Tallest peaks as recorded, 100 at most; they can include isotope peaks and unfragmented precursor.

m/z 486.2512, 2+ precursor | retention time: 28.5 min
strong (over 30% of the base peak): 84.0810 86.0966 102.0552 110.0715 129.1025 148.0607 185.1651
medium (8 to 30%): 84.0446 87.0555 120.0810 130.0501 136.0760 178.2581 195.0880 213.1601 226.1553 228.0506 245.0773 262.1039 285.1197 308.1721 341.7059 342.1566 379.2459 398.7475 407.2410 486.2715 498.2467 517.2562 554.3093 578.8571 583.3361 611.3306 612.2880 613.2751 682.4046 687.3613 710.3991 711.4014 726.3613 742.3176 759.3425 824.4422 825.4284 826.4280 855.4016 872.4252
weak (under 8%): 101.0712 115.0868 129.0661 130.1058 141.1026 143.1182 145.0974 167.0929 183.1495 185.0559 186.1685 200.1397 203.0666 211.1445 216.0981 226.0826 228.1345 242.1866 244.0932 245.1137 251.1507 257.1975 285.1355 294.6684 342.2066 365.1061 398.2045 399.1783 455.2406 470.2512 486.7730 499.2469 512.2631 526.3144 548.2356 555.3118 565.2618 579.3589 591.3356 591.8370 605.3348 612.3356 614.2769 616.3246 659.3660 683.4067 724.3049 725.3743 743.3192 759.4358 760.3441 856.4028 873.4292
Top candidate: VLGHFGVNE
P(correct): 99%
Elemental formula: C44H66N12O13
Calculated monoisotopic mass: 970.4872 Da
Precursor mass error: +0.6 ppm
Protein's organism: Homo sapiens
Peak assignments: Imm-E-H2O 84.0446, Imm-L/I 86.0966, Imm-N 87.0555, Imm-E 102.0552, Imm-H 110.0715, Imm-F 120.0810, y1-H2O 130.0501, y1 148.0607, a2 185.1651, a2 isotope 186.1685, b2 213.1601, a3 242.1866, y2-H2O 244.0932, y2-NH3 245.0773, y2 262.1039, internal LGH 308.1721, internal GHF 342.1566, a4 379.2459, internal GHFG 399.1783, b4 407.2410, internal LGHF 455.2406, a5 526.3144, y5-NH3 548.2356, b5 554.3093, b5 isotope 555.3118, y5 565.2618, a6 583.3361, b6 611.3306, b6 isotope 612.3356, a7 682.4046, a7 isotope 683.4067, b7 710.3991, b7 isotope 711.4014, y7-NH3 742.3176, y7-NH3 isotope 743.3192, y7 759.3425, y7 isotope 760.3441, b8 824.4422, y8-NH3 855.4016, y8-NH3 isotope 856.4028, y8 872.4252, y8 isotope 873.4292

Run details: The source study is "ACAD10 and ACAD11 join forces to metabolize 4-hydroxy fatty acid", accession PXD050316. The sample derives from Homo sapiens. Proteolysis: Glu-C. Spectra from Orbitrap Fusion Lumos, fragmentation method HCD.